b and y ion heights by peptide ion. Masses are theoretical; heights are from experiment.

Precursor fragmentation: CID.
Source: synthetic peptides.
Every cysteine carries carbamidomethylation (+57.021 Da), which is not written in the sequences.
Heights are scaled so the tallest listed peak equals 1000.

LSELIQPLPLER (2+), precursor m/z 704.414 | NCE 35
201.123;2 = b2+
304.162;5 = y2+
330.166;70 = b3+
362.721;1 = y6++
443.250;191 = b4+
483.293;6 = y8++
514.298;234 = y4+
556.334;274 = b5+
604.356;26 = y10++
627.382;24 = y5+
647.872;14 = y11++
684.393;377 = b6+
724.435;1000 = y6+
781.445;17 = b7+
852.494;679 = y7+
894.529;143 = b8+
965.578;187 = y8+
991.582;3 = b9+
1078.662;36 = y9+
1104.666;7 = b10+
1207.704;6 = y10+
1233.709;20 = b11+
1294.737;1 = y11+

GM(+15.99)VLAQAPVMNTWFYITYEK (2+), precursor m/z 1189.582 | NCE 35
417.217;20 = b4+
439.219;30 = y3+
488.254;75 = b5+
540.266;106 = y4+
616.312;71 = b6+
653.350;58 = y5+
682.830;10 = y10++
687.349;231 = b7+
748.350;15 = y11++
784.402;47 = b8+
816.414;82 = y6+
846.411;32 = y13++
881.929;20 = y14++
883.471;61 = b9+
945.958;9 = y15++
963.482;90 = y7+
981.477;26 = y16++
1014.511;79 = b10+
1038.019;28 = y17++
1087.553;41 = y18++
1128.554;35 = b11+
1149.562;102 = y8+
1161.071;16 = y19++
1229.602;29 = b12+
1250.609;49 = y9+
1364.652;108 = y10+
1415.681;24 = b13+
1495.693;100 = y11+
1562.749;46 = b14+
1594.761;30 = y12+
1691.814;1000 = y13+
1725.813;20 = b15+
1762.851;254 = y14+
1838.897;63 = b16+
1890.909;79 = y15+
1939.944;24 = b17+
1961.947;52 = y16+

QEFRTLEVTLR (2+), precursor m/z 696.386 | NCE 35
258.108;8 = b2+
288.203;21 = y2+
309.184;1 = y5++
331.666;1 = b5++
365.727;2 = y6++
388.208;6 = b6++
389.251;45 = y3+
405.177;7 = b3+
416.250;8 = y7++
452.730;12 = b7++
488.319;285 = y4+
494.301;16 = y8++
502.264;18 = b8++
552.788;14 = b9++
561.278;30 = b4+
567.835;1000 = y9++
609.330;12 = b10++
617.362;66 = y5+
632.356;52 = y10++
662.326;21 = b5+
730.446;71 = y6+
775.410;30 = b6+
831.493;151 = y7+
904.452;214 = b7+
987.595;14 = y8+
1003.521;58 = b8+
1104.568;35 = b9+
1134.663;5 = y9+
1217.652;95 = b10+
1263.706;6 = y10+

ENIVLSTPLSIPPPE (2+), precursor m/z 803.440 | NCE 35
244.093;6 = b2+
245.113;75 = y2+
342.166;171 = y3+
357.177;50 = b3+
439.219;1000 = y4+
456.245;72 = b4+
552.303;90 = y5+
569.329;192 = b5+
639.335;173 = y6+
656.361;550 = b6+
752.419;90 = y7+
757.409;271 = b7+
849.472;716 = y8+
854.462;74 = b8+
950.519;984 = y9+
967.546;73 = b9+
1037.551;372 = y10+
1054.578;49 = b10+
1150.635;347 = y11+
1167.662;792 = b11+
1249.704;70 = y12+
1264.715;31 = b12+
1361.767;21 = b13+
1362.788;9 = y13+
1458.820;6 = b14+

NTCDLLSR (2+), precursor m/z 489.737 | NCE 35
175.119;117 = y1+
216.098;246 = b2+
262.151;375 = y2+
302.177;34 = y5++
375.235;362 = y3+
376.129;203 = b3+
382.192;93 = y6++
432.716;629 = y7++
603.346;398 = y5+
604.240;175 = b5+
717.324;235 = b6+
763.377;1000 = y6+
804.356;61 = b7+
864.424;13 = y7+

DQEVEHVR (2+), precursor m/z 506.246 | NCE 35
175.119;255 = y1+
244.093;562 = b2+
274.187;225 = y2+
320.182;31 = y5++
373.135;518 = b3+
384.704;121 = y6++
411.246;527 = y3+
419.190;17 = b7++
448.733;647 = y7++
472.204;188 = b4+
540.289;918 = y4+
601.246;57 = b5+
639.357;818 = y5+
738.305;145 = b6+
768.400;1000 = y6+
837.374;212 = b7+
896.458;2 = y7+

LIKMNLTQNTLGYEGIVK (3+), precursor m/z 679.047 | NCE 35
227.175;85 = b2+
246.181;9 = y2+
273.168;1 = y5++
354.700;1 = y6++
355.270;6 = b3+
357.223;3 = b6++
359.265;5 = y3+
383.211;2 = y7++
407.746;5 = b7++
416.287;14 = y4+
471.776;13 = b8++
486.311;4 = b4+
490.277;11 = y9++
528.797;116 = b9++
545.329;23 = y5+
547.298;13 = y10++
579.321;49 = b10++
600.354;21 = b5+
635.863;72 = b11++
661.851;44 = y12++
664.374;32 = b12++
708.393;20 = y6+
713.438;23 = b6+
718.393;8 = y13++
765.414;166 = y7+
775.415;7 = y14++
810.427;14 = b14++
814.486;21 = b7+
840.935;5 = y15++
878.498;80 = y8+
904.982;1000 = y16++
942.544;5 = b8+
945.014;37 = b17++
961.524;14 = y17++
979.546;19 = y9+
1056.587;11 = b9+
1093.589;10 = y10+
1157.635;5 = b10+
1327.740;1 = b12+
1490.804;2 = b13+

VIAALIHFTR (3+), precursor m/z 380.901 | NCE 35
138.587;1 = y2++
175.119;7 = y1+
212.121;1 = y3++
213.160;1000 = b2+
276.167;14 = y2+
280.651;35 = y4++
284.197;58 = b3+
337.193;69 = y5++
355.234;17 = b4+
359.734;15 = b7++
393.735;121 = y6++
423.235;50 = y3+
429.253;335 = y7++
464.772;97 = y8++
468.318;13 = b5+
483.792;7 = b9++
521.314;477 = y9++
560.294;98 = y4+
581.402;3 = b6+
673.378;32 = y5+
718.461;1 = b7+
786.462;10 = y6+
857.499;1 = y7+